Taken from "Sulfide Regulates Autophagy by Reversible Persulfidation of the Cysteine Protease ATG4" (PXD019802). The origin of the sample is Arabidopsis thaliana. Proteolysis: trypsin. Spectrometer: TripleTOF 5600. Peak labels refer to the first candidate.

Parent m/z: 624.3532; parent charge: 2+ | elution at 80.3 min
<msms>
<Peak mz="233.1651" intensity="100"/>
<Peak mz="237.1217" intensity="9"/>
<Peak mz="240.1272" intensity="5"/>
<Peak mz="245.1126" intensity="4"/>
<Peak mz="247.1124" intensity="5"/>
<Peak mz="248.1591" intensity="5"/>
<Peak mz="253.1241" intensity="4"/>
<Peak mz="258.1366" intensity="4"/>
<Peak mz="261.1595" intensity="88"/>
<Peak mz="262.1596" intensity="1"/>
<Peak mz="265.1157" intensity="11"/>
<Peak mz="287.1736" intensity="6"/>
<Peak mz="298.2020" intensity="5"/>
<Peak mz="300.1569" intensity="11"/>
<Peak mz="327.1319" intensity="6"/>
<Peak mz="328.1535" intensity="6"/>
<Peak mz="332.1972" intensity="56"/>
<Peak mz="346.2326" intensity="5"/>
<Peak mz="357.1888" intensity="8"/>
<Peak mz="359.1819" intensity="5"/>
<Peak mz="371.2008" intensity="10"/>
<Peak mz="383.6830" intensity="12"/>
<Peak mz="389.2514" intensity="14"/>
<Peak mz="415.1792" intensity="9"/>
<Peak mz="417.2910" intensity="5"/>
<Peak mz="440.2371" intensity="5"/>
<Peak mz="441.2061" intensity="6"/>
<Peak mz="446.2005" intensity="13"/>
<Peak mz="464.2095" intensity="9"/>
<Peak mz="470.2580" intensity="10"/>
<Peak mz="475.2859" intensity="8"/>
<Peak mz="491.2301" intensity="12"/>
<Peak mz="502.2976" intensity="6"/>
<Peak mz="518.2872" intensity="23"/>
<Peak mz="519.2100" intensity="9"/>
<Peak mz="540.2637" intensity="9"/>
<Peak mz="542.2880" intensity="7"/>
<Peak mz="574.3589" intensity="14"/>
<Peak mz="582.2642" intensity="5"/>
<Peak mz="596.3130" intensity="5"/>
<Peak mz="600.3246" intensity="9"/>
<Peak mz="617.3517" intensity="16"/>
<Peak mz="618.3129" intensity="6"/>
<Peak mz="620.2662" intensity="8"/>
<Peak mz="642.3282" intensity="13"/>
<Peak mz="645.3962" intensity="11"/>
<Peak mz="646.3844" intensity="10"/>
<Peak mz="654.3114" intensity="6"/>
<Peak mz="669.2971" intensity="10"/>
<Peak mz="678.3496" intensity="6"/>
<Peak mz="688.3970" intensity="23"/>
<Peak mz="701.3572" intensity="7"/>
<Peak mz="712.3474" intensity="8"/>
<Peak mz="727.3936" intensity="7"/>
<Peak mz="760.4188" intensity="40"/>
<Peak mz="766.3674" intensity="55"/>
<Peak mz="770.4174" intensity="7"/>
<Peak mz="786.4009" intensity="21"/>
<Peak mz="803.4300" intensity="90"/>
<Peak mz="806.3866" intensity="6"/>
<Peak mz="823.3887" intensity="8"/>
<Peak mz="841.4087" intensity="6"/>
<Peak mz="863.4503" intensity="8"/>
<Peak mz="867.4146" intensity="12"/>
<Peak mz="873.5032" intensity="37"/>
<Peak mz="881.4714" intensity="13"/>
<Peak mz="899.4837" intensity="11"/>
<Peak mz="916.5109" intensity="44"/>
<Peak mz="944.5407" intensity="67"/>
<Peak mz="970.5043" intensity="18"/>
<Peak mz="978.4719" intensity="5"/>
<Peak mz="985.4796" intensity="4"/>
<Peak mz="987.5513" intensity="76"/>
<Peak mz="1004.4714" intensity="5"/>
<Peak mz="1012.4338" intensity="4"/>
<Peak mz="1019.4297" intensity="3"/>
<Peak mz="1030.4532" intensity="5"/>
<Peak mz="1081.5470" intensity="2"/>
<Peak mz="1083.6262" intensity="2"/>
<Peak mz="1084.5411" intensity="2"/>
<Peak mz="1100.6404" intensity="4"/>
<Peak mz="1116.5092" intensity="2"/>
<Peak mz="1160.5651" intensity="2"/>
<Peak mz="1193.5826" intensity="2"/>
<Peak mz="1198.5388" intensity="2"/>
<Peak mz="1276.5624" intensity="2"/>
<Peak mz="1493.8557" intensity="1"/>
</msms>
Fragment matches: {"873.5032": "y8", "1100.6404": "y10 +LN", "261.1595": "b2 +FL", "987.5513": "b9", "970.5043": "y9-17", "357.1888": "b3-18", "542.2880": "b5-17", "233.1651": "a2"}
Top candidate: FLNALILSDNK
Confidence: 75%
Could also be: FLNLAILSDNK, 5%
The order of two neighbouring residues is in doubt.
Precursor neutral mass: 1246.692 Da